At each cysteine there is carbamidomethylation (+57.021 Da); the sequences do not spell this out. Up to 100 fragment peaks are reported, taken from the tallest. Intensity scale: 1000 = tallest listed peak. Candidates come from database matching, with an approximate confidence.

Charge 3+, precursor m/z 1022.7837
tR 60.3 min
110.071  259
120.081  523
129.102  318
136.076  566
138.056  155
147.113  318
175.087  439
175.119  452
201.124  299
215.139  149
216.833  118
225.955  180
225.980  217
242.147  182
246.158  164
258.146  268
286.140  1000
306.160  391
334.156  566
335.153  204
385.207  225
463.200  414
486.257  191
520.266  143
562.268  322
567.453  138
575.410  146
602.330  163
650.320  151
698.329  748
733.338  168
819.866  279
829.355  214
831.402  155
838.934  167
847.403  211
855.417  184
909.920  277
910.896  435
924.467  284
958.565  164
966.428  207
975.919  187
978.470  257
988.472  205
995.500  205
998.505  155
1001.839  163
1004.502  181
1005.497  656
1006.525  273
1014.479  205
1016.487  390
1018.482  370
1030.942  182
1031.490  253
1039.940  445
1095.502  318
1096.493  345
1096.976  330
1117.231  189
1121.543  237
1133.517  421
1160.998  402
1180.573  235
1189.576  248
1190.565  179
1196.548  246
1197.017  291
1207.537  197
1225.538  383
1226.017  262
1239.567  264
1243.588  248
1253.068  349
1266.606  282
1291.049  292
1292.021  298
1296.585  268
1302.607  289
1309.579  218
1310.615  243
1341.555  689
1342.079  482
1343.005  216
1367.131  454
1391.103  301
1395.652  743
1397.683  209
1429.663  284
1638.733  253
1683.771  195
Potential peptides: {"DGIVTMEELEEYM[+15.9949]DPMNEHNALNEAR": "90%"}
Modified residues: oxidation on M13
Calculated mass: 3065.3053 Da
Precursor mass error: +7.8 ppm
Bonds covered: 14 of 25
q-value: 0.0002
Residues whose order the peaks leave open: D1-I3, M13-D14, P15-E18, H19-A21, L22-E24
Assigned peaks:
m/z 175.119: y1 +R
m/z 246.158: y2 +A
m/z 602.330: y5 +LNE
m/z 924.467: y8 +HNA
m/z 1395.652: y12
m/z 698.329: y12++
m/z 829.355: y14++ +M[+15.9949]D
m/z 910.896: y15++ +Y
m/z 1039.940: y17++ +EE
m/z 1096.493: y18++ +L
m/z 1160.998: y19++ +E
m/z 1225.538: y20++ +E
m/z 1291.049: y21++ +M
m/z 1341.555: y22++ +T
m/z 1391.103: y23++ +V
m/z 286.140: b3 +DGI
m/z 385.207: b4 +V
m/z 486.257: b5 +T
m/z 988.472: b9
m/z 966.428: y16-H2O++
m/z 1030.942: y17-H2O++
m/z 258.146: a3
m/z 110.071: immonium H
m/z 136.076: immonium Y

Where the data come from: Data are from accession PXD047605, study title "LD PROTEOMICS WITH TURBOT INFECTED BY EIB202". Species: Scophthalmus maximus. Sample conditions: material: liver lipid droplets; time: 48 hours post-injection; treatment: PBS injection (control). For digestion, trypsin was used. MS instrument: Q Exactive HF | fragmentation: HCD.